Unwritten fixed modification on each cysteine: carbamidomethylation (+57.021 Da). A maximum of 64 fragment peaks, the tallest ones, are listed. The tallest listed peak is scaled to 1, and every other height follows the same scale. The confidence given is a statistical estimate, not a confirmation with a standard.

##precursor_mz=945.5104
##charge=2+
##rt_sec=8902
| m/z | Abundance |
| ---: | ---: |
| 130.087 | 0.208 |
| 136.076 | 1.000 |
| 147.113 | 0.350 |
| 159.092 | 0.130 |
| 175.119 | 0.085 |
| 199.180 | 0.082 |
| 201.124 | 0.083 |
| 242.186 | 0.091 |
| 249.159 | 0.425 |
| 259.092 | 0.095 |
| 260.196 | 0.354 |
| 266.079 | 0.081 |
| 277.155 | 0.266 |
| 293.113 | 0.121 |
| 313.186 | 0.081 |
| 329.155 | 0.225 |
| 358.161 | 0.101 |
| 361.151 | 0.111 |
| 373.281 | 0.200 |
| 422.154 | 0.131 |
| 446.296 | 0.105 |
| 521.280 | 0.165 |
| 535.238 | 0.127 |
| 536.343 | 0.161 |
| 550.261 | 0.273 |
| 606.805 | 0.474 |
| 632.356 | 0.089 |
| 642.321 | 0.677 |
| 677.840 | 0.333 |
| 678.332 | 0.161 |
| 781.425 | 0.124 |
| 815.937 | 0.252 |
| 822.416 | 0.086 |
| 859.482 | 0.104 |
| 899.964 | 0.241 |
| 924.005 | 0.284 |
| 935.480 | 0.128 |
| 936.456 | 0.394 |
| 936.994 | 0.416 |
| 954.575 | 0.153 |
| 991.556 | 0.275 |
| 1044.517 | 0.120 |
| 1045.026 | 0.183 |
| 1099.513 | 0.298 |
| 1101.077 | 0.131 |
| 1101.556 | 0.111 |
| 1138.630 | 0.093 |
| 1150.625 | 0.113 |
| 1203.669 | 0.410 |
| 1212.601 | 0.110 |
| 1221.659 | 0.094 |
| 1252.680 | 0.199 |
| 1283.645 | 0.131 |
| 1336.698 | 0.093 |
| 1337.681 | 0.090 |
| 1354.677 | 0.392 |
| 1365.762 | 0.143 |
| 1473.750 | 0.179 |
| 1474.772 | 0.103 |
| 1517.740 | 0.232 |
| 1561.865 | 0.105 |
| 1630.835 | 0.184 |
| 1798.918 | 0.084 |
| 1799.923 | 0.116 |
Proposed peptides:
1) (+43.01)-ERPPNAIDYLAAYLLK | weak, 60%
Peak annotations: [(147.113, "y1"), (260.196, "y2"), (373.281, "y3"), (536.343, "y4"), (954.575, "y8"), (1561.865, "y14"), (781.425, "y14^2"), (859.482, "y15^2"), (329.155, "b2"), (936.456, "b8"), (1099.513, "b9"), (550.261, "b9^2"), (1212.601, "b10"), (606.805, "b10^2"), (1283.645, "b11"), (642.321, "b11^2"), (1354.677, "b12"), (677.840, "b12^2"), (1517.740, "b13"), (1630.835, "b14"), (130.087, "y1-NH3"), (242.186, "y2-H2O"), (936.994, "prec-NH3^2"), (249.159, "int. YL-CO"), (277.155, "int. YL"), (136.076, "immonium Y")]

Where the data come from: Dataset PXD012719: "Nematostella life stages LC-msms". Organism(s): Nematostella vectensis. The protein sample was treated with trypsin for digestion. Instrument: Q Exactive (fragmentation by HCD).